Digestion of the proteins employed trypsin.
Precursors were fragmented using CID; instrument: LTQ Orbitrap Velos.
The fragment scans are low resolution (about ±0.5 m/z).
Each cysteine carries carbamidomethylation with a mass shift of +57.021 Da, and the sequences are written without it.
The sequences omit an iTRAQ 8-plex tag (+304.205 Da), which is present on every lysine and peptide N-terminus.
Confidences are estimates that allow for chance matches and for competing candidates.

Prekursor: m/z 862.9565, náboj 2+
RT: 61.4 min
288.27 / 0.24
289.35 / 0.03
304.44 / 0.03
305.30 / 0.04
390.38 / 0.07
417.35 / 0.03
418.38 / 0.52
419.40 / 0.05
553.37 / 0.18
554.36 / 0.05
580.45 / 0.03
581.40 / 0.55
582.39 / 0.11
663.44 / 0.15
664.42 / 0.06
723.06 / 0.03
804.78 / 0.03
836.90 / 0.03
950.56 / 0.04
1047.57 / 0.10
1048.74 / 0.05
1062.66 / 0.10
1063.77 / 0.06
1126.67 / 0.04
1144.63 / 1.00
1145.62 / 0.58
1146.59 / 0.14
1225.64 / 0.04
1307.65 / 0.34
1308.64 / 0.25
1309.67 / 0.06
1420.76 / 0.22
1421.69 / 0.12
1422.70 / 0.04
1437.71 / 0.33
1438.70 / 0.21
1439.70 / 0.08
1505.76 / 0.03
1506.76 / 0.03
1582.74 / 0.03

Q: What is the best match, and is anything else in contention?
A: {"LYPPSAEYPDLR": "near certain, 99%"}

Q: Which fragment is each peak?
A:
y2: 288.27
a1: 390.38
b1: 418.38
b1 isotope: 419.40
a2: 553.37
b2: 581.40
b2 isotope: 582.39
y5: 663.44
y5 isotope: 664.42
y8: 950.56
y9: 1047.57
y9 isotope: 1048.74
b7: 1062.66
b7 isotope: 1063.77
y10-H2O: 1126.67
y10: 1144.63
y10 isotope: 1145.62
b8: 1225.64
y11: 1307.65
y11 isotope: 1308.64
b10-NH3: 1420.76
b10-NH3 isotope: 1421.69
b10: 1437.71
b10 isotope: 1438.70

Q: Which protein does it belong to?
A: Creatine kinase U-type, mitochondrial (Ckmt1, P25809, Rattus norvegicus), residues 47 to 58.

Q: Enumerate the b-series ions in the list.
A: b1, b2, b7, b8 and b10.